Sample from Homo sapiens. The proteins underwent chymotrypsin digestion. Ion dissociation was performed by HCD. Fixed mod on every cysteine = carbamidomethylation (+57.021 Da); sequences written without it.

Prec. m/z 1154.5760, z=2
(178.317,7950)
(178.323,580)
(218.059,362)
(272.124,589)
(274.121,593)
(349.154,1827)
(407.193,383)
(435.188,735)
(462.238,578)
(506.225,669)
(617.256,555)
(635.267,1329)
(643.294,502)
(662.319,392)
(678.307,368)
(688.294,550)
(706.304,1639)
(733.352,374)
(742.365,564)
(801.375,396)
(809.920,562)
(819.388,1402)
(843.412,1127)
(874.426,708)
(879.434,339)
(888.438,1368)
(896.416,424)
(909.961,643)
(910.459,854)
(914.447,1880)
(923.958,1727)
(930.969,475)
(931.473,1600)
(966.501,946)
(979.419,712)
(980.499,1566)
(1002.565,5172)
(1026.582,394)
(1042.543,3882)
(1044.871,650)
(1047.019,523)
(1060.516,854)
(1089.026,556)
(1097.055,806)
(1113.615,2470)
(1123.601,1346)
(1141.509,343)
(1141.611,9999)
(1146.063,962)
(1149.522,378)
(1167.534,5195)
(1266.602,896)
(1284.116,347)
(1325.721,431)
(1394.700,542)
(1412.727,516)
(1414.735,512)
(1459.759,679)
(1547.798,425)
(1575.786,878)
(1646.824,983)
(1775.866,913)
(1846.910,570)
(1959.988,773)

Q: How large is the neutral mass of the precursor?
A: 2307.137 Da [(m/z − 1.00728) × 2].

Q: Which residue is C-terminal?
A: L/I (leucine or isoleucine).

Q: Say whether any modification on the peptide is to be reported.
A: None.

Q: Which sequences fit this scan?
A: DWNARVTAKVPSSYAEALCGL (almost certain, 99%)

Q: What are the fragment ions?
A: y(3) +CGL at 349.154 | y(4) +L at 462.238 | y(6) +EA at 662.319 | y(7) +A at 733.352 | y(8) +Y at 896.416 | y(11) +PSS at 1167.534 | y(12) +V at 1266.602 | y(13) +K at 1394.700 | y(20)^2 at 1097.055 | b(5) at 643.294 | b(6) +V at 742.365 | b(7) +T at 843.412 | b(8) +A at 914.447 | b(9) +K at 1042.543 | b(10) +V at 1141.611 | b(13) +PSS at 1412.727 | b(14) +Y at 1575.786 | b(15) +A at 1646.824 | b(16) +E at 1775.866 | b(16)^2 at 888.438 | b(17) +A at 1846.910 | b(17)^2 at 923.958 | b(18) +L at 1959.988 | b(18)^2 at 980.499 | b(19)^2 +C at 1060.516 | b(20)^2 +G at 1089.026 | y(11)-18 at 1149.522 | b(10)-18 at 1123.601 | b(16)-18^2 at 879.434 | a(2) at 274.121 | a(10) at 1113.615 | a(14) at 1547.798 | prec-17^2 at 1146.063 | internal CG at 218.059 | internal PSS at 272.124 | internal PSSY at 435.188 | internal PSSYA at 506.225 | internal PSSYAE at 635.267

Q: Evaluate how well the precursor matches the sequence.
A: We calculate m/z 1154.5732, so the error is +2.5 ppm.